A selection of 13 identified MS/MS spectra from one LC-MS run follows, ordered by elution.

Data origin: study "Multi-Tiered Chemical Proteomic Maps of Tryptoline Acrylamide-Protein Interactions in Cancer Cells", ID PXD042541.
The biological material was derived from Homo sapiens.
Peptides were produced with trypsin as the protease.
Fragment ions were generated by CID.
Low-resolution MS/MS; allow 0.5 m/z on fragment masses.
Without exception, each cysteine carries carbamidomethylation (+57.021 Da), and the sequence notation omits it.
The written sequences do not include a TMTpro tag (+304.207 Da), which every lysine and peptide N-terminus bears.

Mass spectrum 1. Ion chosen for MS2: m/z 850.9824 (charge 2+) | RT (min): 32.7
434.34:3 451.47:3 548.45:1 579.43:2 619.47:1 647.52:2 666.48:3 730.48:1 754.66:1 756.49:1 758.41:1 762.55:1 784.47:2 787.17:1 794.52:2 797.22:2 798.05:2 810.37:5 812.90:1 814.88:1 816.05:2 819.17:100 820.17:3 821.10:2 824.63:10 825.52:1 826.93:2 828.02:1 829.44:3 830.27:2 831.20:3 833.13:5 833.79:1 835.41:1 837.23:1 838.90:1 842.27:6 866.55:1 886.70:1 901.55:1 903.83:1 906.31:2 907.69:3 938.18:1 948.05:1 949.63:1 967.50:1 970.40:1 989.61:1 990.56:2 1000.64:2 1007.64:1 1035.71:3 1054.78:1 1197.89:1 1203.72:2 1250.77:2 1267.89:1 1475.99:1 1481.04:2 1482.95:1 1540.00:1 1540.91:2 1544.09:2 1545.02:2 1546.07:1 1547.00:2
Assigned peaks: 451.47: y1 +K, 666.48: y3 +SQ, 434.34: b1 +E, 647.52: b3 +NV, 1035.71: b6 +M(+15.99)LQ, 842.27: precursor-H2O++
First choice: ENVM(+15.99)LQSQK
Estimated probability: 90%
Mods: oxidation on M4
Formula: C60[13C]14H127N15[15N]4O23S
Share of listed intensity explained: 9%
Source protein: ETS-related transcription factor Elf-1 (ELF1, P32519)
Position in protein: 482-490
Taxon: Homo sapiens

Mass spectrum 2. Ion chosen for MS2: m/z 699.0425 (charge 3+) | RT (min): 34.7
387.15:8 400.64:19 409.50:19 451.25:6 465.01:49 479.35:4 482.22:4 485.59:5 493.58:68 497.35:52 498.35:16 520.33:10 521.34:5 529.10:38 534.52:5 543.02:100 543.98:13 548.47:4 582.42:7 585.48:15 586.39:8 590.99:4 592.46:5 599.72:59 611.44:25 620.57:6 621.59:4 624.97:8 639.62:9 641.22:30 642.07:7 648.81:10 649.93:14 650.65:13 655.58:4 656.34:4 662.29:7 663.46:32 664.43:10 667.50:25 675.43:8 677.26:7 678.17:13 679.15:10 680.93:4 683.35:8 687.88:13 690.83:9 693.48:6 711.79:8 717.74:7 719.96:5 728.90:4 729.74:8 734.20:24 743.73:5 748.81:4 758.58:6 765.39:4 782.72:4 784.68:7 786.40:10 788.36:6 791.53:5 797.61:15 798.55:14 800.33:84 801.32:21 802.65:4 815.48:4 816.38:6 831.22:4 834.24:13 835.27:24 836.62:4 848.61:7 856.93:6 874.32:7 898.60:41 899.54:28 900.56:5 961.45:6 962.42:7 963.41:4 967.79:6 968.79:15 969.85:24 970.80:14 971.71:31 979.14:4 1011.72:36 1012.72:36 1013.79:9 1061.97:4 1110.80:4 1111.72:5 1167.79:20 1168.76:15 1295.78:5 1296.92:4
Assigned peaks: 497.35: y4, 611.44: y5 +N, 797.61: y6 +W, 898.60: y7 +T, 1011.72: y8 +I, 1110.80: y9 +V, 1167.79: y10 +G, 1295.78: y11 +Q, 648.81: y11++, 592.46: b3 +SEA, 663.46: b4 +A, 465.01: b6++ +HQ, 543.02: b8++ +GV, 599.72: b9++ +I, 649.93: b10++ +T, 800.33: b12++ +WN, 848.61: b13++ +P, 639.62: y11-H2O++, 734.20: b11-H2O++, 493.58: b7++ or a2, 498.35: y4 isotope, 664.43: b4 isotope, 899.54: y7 isotope, 1168.76: y10 isotope, 1296.92: y11 isotope
First choice: SEAAHQGVITWNPPQR
Estimated probability: 99%
Mods: only the fixed ones
Formula: C86[13C]7H144N26[15N]2O27
Share of listed intensity explained: 50%
Source protein: Receptor-type tyrosine-protein phosphatase C (PTPRC, P08575)
Position in protein: 402-417
Taxon: Homo sapiens

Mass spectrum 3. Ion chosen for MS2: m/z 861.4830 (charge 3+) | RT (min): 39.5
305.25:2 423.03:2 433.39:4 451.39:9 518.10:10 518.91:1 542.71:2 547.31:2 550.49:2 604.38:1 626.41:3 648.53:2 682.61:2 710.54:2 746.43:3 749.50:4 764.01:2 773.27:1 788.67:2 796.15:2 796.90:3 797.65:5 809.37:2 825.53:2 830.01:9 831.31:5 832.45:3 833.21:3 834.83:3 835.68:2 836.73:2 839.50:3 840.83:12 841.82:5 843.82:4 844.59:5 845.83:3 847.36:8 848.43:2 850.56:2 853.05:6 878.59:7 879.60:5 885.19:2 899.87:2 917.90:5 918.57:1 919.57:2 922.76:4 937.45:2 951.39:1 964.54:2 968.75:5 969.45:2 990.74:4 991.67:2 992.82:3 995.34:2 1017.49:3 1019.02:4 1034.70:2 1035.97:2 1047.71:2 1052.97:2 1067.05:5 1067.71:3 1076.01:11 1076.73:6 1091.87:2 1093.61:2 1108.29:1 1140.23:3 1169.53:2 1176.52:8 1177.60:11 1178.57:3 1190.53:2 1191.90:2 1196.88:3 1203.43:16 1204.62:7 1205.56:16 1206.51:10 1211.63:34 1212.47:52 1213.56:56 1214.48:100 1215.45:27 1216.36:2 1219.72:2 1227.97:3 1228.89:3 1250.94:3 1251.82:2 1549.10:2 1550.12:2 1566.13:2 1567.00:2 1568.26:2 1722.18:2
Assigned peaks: 451.39: y1 +K, 550.49: y2 +V, 878.59: y5 +PAC, 518.10: y6++ +R, 682.61: y9++ +LSE, 746.43: y10++ +Q, 796.90: y11++ +T, 1076.01: y17++, 749.50: b4, 990.74: b7 +LGA, 1219.72: b9 +TQ, 853.05: b13++, 879.60: y5 isotope, 991.67: b7 isotope
First choice: QNTTLGATQLSERPACVK
Estimated probability: 90%
Mods: only the fixed ones
Formula: C97[13C]14H190N28[15N]4O35S
Share of listed intensity explained: 11%
Source protein: Phosphatidylinositol 4-kinase alpha (PI4KA, P42356)
Position in protein: 1116-1133
Taxon: Homo sapiens

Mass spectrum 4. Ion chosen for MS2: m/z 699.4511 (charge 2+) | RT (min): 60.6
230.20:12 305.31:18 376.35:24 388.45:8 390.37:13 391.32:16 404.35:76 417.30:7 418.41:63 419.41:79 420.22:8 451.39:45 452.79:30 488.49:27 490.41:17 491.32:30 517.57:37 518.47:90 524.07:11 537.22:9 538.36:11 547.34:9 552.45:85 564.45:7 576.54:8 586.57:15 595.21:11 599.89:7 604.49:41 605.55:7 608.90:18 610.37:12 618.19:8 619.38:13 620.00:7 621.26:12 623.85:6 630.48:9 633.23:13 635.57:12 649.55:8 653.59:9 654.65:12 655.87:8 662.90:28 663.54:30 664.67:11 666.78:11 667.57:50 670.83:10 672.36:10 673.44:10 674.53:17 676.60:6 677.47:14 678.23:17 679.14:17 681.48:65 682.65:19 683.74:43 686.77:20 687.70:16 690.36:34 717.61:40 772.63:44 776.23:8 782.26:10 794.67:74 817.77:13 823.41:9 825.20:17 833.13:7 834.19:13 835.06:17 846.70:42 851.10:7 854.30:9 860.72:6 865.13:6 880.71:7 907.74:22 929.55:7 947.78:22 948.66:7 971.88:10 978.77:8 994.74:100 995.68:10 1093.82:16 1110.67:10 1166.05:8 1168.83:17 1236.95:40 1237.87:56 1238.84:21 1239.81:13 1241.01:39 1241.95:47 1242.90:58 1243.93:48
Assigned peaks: 451.39: y1 +K, 552.45: y2 +T, 681.48: y3 +E, 794.67: y4 +I, 907.74: y5 +I, 994.74: y6 +S, 404.35: b1 +V, 491.32: b2 +S, 604.49: b3 +I, 717.61: b4 +I, 846.70: b5 +E, 947.78: b6 +T, 586.57: b3-H2O, 929.55: b6-H2O, 376.35: a1, 576.54: a3, 690.36: precursor-H2O++, 605.55: b3 isotope, 682.65: y3 isotope, 948.66: b6 isotope, 995.68: y6 isotope
First choice: VSIIETK
Estimated probability: 99%
Mods: only the fixed ones
Formula: C51[13C]14H114N10[15N]4O18
Share of listed intensity explained: 34%
Source protein: Sentrin-specific protease 2 (SENP2, Q9HC62)
Position in protein: 343-349
Taxon: Homo sapiens

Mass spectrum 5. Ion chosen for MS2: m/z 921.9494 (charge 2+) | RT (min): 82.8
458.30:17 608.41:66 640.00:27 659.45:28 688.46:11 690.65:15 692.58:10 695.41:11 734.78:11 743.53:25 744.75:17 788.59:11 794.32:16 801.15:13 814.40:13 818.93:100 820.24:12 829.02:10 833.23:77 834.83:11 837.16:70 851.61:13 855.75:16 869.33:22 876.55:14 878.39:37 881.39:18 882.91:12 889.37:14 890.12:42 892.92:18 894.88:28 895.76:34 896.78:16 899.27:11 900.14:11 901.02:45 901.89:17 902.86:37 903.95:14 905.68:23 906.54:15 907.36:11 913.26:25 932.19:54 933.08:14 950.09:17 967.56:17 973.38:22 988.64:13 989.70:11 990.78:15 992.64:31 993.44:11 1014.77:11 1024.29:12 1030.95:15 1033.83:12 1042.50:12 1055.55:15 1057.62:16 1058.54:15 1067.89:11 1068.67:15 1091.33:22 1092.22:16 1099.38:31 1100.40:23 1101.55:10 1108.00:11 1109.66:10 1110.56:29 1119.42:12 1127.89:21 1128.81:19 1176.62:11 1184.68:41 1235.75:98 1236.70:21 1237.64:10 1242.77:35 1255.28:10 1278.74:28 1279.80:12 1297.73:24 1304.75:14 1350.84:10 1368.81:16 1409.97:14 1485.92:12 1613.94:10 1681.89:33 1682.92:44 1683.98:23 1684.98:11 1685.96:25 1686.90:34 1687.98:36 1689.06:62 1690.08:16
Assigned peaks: 659.45: y5, 788.59: y6 +E, 988.64: y8 +SL, 1235.75: y10 +SC, 608.41: b3 +GMD, 695.41: b4 +S, 1055.55: b7 +CSL, 1184.68: b8 +E, 1297.73: b9 +I, 1368.81: b10 +A, 458.30: y3-NH3, 1350.84: y11 or b10-H2O, 913.26: precursor-H2O++, 1236.70: y10 isotope
First choice: GMDSCSLEIANWR
Estimated probability: 99%
Mods: only the fixed ones
Formula: C71[13C]7H124N20[15N]2O25S2
Share of listed intensity explained: 17%
Source protein: Kinesin-like protein KIF22 (KIF22, Q14807)
Position in protein: 68-80
Taxon: Homo sapiens

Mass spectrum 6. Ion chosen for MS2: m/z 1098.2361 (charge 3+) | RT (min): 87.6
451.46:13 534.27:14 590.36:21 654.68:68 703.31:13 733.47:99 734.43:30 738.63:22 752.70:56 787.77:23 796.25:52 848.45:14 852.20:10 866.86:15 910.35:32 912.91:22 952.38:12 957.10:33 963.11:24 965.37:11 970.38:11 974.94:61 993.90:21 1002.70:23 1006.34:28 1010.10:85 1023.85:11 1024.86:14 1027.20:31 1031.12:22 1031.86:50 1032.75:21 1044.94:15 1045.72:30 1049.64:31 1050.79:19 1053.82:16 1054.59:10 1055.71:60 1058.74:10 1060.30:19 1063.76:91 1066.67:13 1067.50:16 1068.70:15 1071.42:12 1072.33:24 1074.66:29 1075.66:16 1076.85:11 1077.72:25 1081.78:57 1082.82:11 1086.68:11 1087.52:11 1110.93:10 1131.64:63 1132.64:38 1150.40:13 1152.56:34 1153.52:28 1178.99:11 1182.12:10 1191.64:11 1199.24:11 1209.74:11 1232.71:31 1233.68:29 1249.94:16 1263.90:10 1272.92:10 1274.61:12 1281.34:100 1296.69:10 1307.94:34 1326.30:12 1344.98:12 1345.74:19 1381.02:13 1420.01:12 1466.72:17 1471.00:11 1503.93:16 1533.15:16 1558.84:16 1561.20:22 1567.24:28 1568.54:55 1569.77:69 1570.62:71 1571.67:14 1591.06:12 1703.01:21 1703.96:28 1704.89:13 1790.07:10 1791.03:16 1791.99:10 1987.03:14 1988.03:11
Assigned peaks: 534.27: y6, 733.47: y9 +GAA, 848.45: y10 +D, 1074.66: y12 +PE, 1131.64: y13 +G, 1232.71: y14 +T, 1345.74: y15 +L, 1703.01: y18 +PME, 852.20: y18++, 1790.07: y19 +S, 993.90: y21++ +PV, 1274.61: y23++ +KE, 1466.72: y26++ +PTW, 1178.99: b5, 1307.94: b6 +E, 654.68: b6++, 703.31: b7++ +P, 1503.93: b8 +V, 752.70: b8++, 1591.06: b9 +S, 796.25: b9++, 910.35: b11++ +PM, 974.94: b12++ +E, 1031.12: b13++ +L, 1081.78: b14++ +T, 1344.98: b20++, 734.43: y9 isotope, 1075.66: y12 isotope, 1132.64: y13 isotope, 1233.68: y14 isotope
First choice: GPTWKEPVSPMELTGPEDGAASSGAGR
Estimated probability: 99%
Mods: only the fixed ones
Formula: C130[13C]14H228N34[15N]4O47S
Share of listed intensity explained: 36%
Source protein: Lysine-specific demethylase 4B (KDM4B, O94953)
Position in protein: 558-584
Taxon: Homo sapiens

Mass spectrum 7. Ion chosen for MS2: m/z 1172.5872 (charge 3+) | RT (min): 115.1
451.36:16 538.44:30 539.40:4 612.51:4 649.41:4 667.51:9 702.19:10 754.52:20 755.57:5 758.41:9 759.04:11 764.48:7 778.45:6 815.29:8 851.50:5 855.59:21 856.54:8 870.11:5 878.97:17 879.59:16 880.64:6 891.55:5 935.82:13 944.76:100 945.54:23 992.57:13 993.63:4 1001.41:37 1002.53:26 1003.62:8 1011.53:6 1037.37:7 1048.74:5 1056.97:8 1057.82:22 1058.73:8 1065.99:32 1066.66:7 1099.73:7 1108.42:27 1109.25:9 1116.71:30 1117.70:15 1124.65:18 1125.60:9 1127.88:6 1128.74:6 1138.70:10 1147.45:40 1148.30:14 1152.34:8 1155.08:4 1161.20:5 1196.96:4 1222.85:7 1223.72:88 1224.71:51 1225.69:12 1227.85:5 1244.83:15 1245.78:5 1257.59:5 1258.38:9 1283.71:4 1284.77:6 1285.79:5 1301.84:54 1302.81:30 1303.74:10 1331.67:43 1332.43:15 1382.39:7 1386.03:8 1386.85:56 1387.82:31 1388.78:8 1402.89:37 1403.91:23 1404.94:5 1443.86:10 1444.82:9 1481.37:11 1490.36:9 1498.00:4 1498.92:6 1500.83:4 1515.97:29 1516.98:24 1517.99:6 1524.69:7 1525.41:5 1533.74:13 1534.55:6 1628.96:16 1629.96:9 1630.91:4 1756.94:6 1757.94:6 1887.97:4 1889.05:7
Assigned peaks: 451.36: y1 +K, 538.44: y2 +S, 667.51: y3 +E, 754.52: y4 +S, 855.59: y5 +T, 1116.71: y7 +NF, 1244.83: y8 +Q, 1301.84: y9 +G, 1402.89: y10 +T, 702.19: y10++, 1515.97: y11 +L, 1628.96: y12 +I, 1037.37: y16++, 1065.99: y17++ +G, 1147.45: y18++ +Y, 1196.96: y19++ +V, 764.48: b4, 851.50: b5 +S, 1011.53: b6 +C, 1124.65: b7 +L, 1223.72: b8 +V, 1386.85: b9 +Y, 1443.86: b10 +G, 1500.83: b11 +G, 1756.94: b13 +QQ, 878.97: b13++, 1887.97: b14 +M, 1001.41: b15++ +I, 1057.82: b16++ +L, 1108.42: b17++ +T, 1283.71: y9-H2O, 1284.77: y9-NH3, 1498.00: y11-H2O, 1498.92: y11-NH3, 870.11: b13-H2O++, 1048.74: b16-H2O++, 935.82: y14-H2O++ or b14-H2O++, 944.76: y14++ or b14++, 539.40: y2 isotope, 755.57: y4 isotope, 856.54: y5 isotope, 1117.70: y7 isotope, 1125.60: b7 isotope, 1224.71: b8 isotope, 1245.78: y8 isotope, 1285.79: y9-NH3 isotope, 1302.81: y9 isotope, 1387.82: b9 isotope, 1403.91: y10 isotope, 1444.82: b10 isotope, 1516.98: y11 isotope, 1629.96: y12 isotope, 1757.94: b13 isotope
First choice: QDTDSCLVYGGQQMILTGQNFTSESK
Estimated probability: 99%
Mods: only the fixed ones
Formula: C137[13C]14H241N35[15N]4O52S2
Share of listed intensity explained: 71%
Source protein: Nuclear factor of activated T-cells, cytoplasmic 2 (NFATC2, Q13469)
Position in protein: 583-608
Taxon: Homo sapiens

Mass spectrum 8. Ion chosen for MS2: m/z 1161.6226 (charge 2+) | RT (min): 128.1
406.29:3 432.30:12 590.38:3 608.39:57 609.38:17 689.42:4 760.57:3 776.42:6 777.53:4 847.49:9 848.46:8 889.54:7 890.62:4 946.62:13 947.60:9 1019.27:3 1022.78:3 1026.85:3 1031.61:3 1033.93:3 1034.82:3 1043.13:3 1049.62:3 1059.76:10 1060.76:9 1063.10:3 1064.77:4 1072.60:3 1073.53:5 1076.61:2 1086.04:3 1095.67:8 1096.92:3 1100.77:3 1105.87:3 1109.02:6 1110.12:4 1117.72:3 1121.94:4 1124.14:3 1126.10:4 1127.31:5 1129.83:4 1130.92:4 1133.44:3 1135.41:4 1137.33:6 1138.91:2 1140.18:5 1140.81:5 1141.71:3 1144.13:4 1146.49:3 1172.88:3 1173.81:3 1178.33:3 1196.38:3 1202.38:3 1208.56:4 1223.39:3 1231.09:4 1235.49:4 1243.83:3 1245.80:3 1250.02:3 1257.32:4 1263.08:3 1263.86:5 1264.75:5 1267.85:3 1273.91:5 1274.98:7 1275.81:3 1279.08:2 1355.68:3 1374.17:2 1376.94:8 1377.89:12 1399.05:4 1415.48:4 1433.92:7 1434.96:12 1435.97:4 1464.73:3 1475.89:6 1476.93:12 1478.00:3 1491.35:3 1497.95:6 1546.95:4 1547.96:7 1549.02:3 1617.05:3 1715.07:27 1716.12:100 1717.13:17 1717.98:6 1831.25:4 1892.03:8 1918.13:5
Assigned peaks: 432.30: y4, 689.42: y7 +AAD, 760.57: y8 +A, 847.49: y9 +S, 946.62: y10 +V, 1059.76: y11 +I, 1172.88: y12 +L, 1273.91: y13 +T, 1433.92: y14 +C, 1546.95: y15 +L, 1715.07: y17 +PA, 406.29: b1 +T, 608.39: b3 +SD, 776.42: b5 +PA, 889.54: b6 +L, 1049.62: b7 +C, 1263.86: b9 +TL, 1376.94: b10 +I, 1475.89: b11 +V, 590.38: b3-H2O, 1031.61: b7-H2O, 1245.80: b9-H2O, 609.38: b3 isotope, 777.53: b5 isotope, 890.62: b6 isotope, 947.60: y10 isotope, 1060.76: y11 isotope, 1264.75: b9 isotope
First choice: TSDPALCTLIVSAAADSAVR
Estimated probability: 99%
Mods: only the fixed ones
Formula: C92[13C]7H169N25[15N]2O34S
Share of listed intensity explained: 38%
Source protein: Elongator complex protein 2 (ELP2, Q6IA86)
Position in protein: 121-140
Taxon: Homo sapiens

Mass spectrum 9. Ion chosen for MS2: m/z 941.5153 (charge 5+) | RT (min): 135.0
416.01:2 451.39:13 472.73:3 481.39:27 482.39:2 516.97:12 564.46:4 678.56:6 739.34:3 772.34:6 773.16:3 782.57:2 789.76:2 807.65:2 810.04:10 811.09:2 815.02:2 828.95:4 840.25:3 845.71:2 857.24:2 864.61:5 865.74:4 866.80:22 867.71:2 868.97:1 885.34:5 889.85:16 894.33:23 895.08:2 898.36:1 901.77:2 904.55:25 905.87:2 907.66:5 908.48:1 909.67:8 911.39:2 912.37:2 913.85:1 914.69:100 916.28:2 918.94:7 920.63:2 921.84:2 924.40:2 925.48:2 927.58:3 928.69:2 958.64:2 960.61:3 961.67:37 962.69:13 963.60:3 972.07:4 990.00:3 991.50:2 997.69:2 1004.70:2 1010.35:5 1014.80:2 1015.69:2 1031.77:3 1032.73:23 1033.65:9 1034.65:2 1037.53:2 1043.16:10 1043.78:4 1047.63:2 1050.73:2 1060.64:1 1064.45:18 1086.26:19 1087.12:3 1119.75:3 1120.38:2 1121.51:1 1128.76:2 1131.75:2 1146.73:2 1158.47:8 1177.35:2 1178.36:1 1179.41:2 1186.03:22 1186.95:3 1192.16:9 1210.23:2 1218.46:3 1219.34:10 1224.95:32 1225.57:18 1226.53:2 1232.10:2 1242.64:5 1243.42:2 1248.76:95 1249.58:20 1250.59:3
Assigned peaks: 451.39: y1 +K, 564.46: y2 +L, 678.56: y3 +N, 864.61: y5 +GE, 1032.73: y7 +AP, 516.97: y7++, 866.80: b18+++, 904.55: b19+++ +L, 1043.16: b23+++, 1086.26: b24+++ +E, 1224.95: b28+++, 481.39: y6++ or b6++, 961.67: y6 or b6, 1248.76: y29+++ or b29+++, 1033.65: y7 isotope
First choice: GQQLVMMPNKHNVEVLGILSDDVETDTVAPGENLK
Estimated probability: 99%
Mods: only the fixed ones
Formula: C186[13C]21H343N47[15N]6O65S2
Share of listed intensity explained: 43%
Source protein: Eukaryotic peptide chain release factor GTP-binding subunit ERF3A (GSPT1, P15170)
Position in protein: 329-363
Taxon: Homo sapiens

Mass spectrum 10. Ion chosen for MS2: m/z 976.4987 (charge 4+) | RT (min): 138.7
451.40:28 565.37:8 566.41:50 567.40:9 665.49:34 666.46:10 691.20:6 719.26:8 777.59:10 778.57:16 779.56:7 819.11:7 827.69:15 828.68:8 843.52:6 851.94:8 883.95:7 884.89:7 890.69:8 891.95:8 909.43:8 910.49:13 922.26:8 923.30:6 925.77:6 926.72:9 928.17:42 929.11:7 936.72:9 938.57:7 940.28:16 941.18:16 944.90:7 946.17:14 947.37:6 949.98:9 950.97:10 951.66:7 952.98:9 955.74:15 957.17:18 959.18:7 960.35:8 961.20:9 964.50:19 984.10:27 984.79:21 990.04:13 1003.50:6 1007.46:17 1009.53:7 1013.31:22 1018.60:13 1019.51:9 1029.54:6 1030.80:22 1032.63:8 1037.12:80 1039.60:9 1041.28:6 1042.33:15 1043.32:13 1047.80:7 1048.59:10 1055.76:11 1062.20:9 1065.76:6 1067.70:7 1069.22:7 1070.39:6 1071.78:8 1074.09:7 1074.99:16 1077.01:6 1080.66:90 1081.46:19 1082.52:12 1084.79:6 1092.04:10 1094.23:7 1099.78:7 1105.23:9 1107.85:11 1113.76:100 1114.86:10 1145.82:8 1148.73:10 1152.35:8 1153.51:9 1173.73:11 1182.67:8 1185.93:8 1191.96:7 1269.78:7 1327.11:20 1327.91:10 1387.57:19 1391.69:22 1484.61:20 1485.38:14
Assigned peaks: 451.40: y1 +K, 566.41: y2 +D, 665.49: y3 +V, 778.57: y4 +L, 936.72: y6 +SA, 910.49: y14++, 1003.50: b6, 1269.78: b19++, 1484.61: b23++, 1113.76: b8-H2O, 567.40: y2 isotope, 666.46: y3 isotope, 779.56: y4 isotope, 1114.86: b8-H2O isotope
First choice: QICPSLAGFQFTQWDSETHNESVSALVDK
Estimated probability: 90%
Mods: only the fixed ones
Formula: C160[13C]14H266N40[15N]4O55S
Share of listed intensity explained: 23%
Source protein: Condensin complex subunit 2 (NCAPH, Q15003)
Position in protein: 314-342
Taxon: Homo sapiens

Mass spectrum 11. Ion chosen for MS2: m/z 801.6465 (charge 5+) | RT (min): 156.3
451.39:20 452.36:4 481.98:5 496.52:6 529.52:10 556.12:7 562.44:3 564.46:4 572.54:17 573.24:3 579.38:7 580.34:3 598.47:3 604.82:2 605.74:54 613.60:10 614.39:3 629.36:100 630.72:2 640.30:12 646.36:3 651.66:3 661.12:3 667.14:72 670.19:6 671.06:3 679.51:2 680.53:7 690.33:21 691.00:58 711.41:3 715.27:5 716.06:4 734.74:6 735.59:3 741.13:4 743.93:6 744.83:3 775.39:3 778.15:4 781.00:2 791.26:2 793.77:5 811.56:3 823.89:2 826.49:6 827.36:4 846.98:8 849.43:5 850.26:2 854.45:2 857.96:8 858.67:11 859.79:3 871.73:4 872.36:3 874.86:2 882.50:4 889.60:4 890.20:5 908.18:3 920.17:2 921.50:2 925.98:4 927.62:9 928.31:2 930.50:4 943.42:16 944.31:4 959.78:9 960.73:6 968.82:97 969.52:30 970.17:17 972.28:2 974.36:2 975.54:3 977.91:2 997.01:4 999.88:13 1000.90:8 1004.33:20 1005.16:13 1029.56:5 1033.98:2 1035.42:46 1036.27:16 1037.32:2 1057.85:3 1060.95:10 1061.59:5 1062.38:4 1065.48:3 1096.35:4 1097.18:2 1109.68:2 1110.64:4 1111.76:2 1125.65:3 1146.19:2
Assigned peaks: 451.39: y1 +K, 579.38: y2 +Q, 680.53: y3 +T, 811.56: y4 +M, 882.50: y5 +A, 1110.64: y7 +PM, 613.60: y8++ +D, 968.82: y14++, 1004.33: y15++ +A, 1060.95: y16++ +L, 943.42: b13++, 999.88: b14++ +L, 1035.42: b15++ +A, 452.36: y1 isotope, 580.34: y2 isotope, 1111.76: y7 isotope
First choice: KGPAPELQGVEVALAPEELELDPMAMTQK
Estimated probability: 99%
Mods: only the fixed ones
Formula: C159[13C]21H298N36[15N]6O54S2
Share of listed intensity explained: 28%
Source protein: Splicing factor 3B subunit 2 (SF3B2, Q13435)
Position in protein: 815-843
Taxon: Homo sapiens

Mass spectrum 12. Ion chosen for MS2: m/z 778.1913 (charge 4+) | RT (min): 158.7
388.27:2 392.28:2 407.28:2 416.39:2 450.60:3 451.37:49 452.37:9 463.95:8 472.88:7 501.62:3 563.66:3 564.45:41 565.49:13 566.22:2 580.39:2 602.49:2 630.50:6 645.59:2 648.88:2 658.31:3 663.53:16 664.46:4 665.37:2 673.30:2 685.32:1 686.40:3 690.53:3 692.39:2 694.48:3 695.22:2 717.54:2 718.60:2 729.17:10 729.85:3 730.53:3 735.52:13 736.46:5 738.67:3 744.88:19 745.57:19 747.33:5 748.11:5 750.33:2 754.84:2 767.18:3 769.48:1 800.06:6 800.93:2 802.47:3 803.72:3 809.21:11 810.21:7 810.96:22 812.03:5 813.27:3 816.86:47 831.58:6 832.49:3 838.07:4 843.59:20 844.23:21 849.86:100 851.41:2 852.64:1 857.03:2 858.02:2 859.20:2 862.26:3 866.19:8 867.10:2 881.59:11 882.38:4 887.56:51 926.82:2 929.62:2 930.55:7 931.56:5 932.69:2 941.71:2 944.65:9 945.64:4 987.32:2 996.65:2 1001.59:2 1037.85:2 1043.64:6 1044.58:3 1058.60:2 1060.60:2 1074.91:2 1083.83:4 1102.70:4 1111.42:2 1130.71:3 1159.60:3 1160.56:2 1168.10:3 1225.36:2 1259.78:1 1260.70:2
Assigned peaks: 451.37: y1 +K, 564.45: y2 +L, 663.53: y3 +V, 862.26: y12++, 1083.83: y16++, 730.53: b4, 831.58: b5 +T, 944.65: b6 +I, 1130.71: b8 +GE, 744.88: b11++ +EQT, 809.21: b12++ +Q, 866.19: b13++ +N, 452.37: y1 isotope, 565.49: y2 isotope, 664.46: y3 isotope, 832.49: b5 isotope, 945.64: b6 isotope
First choice: SPLQTIGEEQTQNPYTELLVLK
Estimated probability: 99%
Mods: only the fixed ones
Formula: C127[13C]14H231N29[15N]4O44
Share of listed intensity explained: 28%
Source protein: WD repeat-containing protein 41 (WDR41, Q9HAD4)
Position in protein: 19-40
Taxon: Homo sapiens

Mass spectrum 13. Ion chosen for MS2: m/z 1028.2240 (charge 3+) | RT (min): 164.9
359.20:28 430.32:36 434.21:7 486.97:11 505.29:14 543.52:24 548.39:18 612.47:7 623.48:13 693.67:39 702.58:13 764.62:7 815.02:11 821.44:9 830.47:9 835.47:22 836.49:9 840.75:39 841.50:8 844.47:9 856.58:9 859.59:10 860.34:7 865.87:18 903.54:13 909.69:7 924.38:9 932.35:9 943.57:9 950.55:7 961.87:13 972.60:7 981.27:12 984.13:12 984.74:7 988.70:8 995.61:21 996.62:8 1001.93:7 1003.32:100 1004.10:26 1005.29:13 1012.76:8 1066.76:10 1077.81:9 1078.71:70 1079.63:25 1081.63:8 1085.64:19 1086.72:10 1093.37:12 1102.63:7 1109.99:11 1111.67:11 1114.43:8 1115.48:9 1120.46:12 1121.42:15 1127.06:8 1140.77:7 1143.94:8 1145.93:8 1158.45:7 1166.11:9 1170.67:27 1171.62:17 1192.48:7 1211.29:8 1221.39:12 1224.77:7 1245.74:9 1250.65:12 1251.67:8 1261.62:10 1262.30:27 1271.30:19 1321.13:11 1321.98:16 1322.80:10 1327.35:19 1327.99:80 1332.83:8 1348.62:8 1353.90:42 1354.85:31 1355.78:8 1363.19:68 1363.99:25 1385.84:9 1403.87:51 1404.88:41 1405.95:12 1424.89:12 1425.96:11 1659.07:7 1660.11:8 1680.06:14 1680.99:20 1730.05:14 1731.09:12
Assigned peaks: 359.20: y3 +PSR, 430.32: y4 +A, 543.52: y5 +I, 844.47: y8 +DSV, 943.57: y9 +V, 1353.90: y13, 1424.89: y14 +A, 1680.06: y17 +PSA, 840.75: y17++, 434.21: b1 +E, 505.29: b2 +A, 859.59: b6, 972.60: b7 +L, 1085.64: b8 +L, 1245.74: b9 +C, 1332.83: b10 +S, 1403.87: b11 +A, 1659.07: b14 +PSA, 1730.05: b15 +A, 865.87: b15++, 1120.46: b20++, 1221.39: b22++ +DS, 1327.35: b24++ +VI, 1363.19: b25++ +A, 1385.84: b11-H2O, 856.58: b15-H2O++, 1086.72: b8 isotope, 1354.85: y13 isotope, 1404.88: b11 isotope, 1425.96: y14 isotope, 1660.11: b14 isotope, 1731.09: b15 isotope
First choice: EAPGSLLLCSAPSAAPEALVDSVIAPSR
Estimated probability: 99%
Mods: only the fixed ones
Formula: C128[13C]7H225N33[15N]2O44S
Share of listed intensity explained: 37%
Source protein: Alpha-ketoglutarate-dependent dioxygenase alkB homolog 4 (ALKBH4, Q9NXW9)
Position in protein: 196-223
Taxon: Homo sapiens